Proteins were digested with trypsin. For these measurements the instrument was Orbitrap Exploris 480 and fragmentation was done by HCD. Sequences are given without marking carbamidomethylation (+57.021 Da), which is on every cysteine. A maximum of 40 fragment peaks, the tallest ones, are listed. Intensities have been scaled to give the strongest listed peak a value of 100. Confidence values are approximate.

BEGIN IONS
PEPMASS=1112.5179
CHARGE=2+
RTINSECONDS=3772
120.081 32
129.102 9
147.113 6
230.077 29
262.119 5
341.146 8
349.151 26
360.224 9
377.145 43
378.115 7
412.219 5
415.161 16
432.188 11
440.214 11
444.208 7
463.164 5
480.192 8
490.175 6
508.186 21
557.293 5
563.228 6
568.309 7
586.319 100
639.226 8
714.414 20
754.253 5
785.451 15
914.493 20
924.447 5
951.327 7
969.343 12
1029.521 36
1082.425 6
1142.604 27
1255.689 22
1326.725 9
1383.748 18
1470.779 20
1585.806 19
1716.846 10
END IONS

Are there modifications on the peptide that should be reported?
No modifications to list.

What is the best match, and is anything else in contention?
DGGFMMDSGALIDEAKPENVK
Confidence: confident

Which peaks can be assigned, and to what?
586.319 = y5+, 377.145 = b4+, 1029.521 = y9+, 120.081 = immonium F, 230.077 = b3+, 1142.604 = y10+, 349.151 = a4+, 1255.689 = y11+, 508.186 = b5+, 714.414 = y6+, 1470.779 = y14+, 914.493 = y8+, 1585.806 = y15+, 1383.748 = y13+, 785.451 = y7+, 969.343 = b10+, 440.214 = int PENV, 1716.846 = y16+, 360.224 = y3+, 129.102 = y1-H2O+, 1326.725 = y12+, 341.146 = int PEN, 639.226 = b6+, 480.192 = a5+, 378.115 = int MMD, 568.309 = y5-H2O+, 444.208 = int DEAK, 951.327 = b10-H2O+, 1082.425 = b11+, 147.113 = y1+, 490.175 = b5-H2O+, 754.253 = b7+, 262.119 = int GGF, 924.447 = y17++

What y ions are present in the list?
y1, y3, y5, y6, y7, y8, y9, y10, y11, y12, y13, y14, y15, y16 and y17.

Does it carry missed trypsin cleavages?
None present.

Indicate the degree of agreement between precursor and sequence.
Theoretical m/z 1112.5167; mass error +1.1 ppm.

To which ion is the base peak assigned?
The signal at m/z 586.319 corresponds to y5+, namely the last 5 residues (PENVK), charge 1+.